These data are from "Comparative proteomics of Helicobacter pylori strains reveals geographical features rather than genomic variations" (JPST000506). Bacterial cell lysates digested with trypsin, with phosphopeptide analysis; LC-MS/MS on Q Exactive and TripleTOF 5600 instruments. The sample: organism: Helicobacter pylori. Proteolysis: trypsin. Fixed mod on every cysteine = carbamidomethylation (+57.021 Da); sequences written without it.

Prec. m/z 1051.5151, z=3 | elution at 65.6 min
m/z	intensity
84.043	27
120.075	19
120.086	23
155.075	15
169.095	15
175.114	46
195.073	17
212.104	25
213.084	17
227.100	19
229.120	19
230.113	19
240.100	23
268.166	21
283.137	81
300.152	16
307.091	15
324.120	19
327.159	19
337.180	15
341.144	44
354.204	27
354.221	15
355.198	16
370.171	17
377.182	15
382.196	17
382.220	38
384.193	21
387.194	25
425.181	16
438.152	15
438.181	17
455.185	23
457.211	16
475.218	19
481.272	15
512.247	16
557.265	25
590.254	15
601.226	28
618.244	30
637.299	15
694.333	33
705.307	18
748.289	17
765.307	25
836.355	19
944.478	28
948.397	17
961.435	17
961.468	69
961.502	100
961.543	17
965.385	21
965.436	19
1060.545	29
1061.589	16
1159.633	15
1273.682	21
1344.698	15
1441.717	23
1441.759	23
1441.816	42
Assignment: NPENYFAEVEQAAFTPANVVPGIGYSPDR - very high
Elemental formula: C142H206N36O46 | Precursor mass error: +11.0 ppm | Share of listed intensity explained: 61% | Cleavages seen: 17 of 28 | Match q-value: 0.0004 | Source protein: Catalase (katA, Q9ZKX5) | Protein's organism: Helicobacter pylori | Precursor neutral mass: 3151.523 Da | Order taken from the database: N1-P2, V9-T15, P21-I23, Y25-S26, P27-D28
Peak annotations:
* 84.04 = imm. E-18
* 169.10 = PA internal
* 175.11 = y1
* 195.07 = b2-17
* 212.10 = b2
* 213.08 = PD internal
* 227.10 = PE internal
* 229.12 = EV internal
* 268.17 = PGI internal
* 283.14 = PAN internal
* 300.15 = AEV internal
* 324.12 = b3-17
* 341.14 = b3
* 370.17 = y3-17
* 384.19 = TPAN internal
* 387.19 = y3
* 425.18 = NYF internal
* 438.15 = b4-17
* 455.19 = b4
* 457.21 = y4-17
* 481.27 = PANVV internal
* 590.25 = a5
* 601.23 = b5-17
* 618.24 = b5
* 637.30 = y5
* 694.33 = y6
* 748.29 = b6-17
* 765.31 = b6
* 836.36 = b7
* 944.48 = y9-17
* 948.40 = b8-17
* 961.47 = y9
* 965.39 = b8
* 1060.55 = y10
* 1159.63 = y11
* 1273.68 = y12
* 1344.70 = y13
* 1441.76 = y14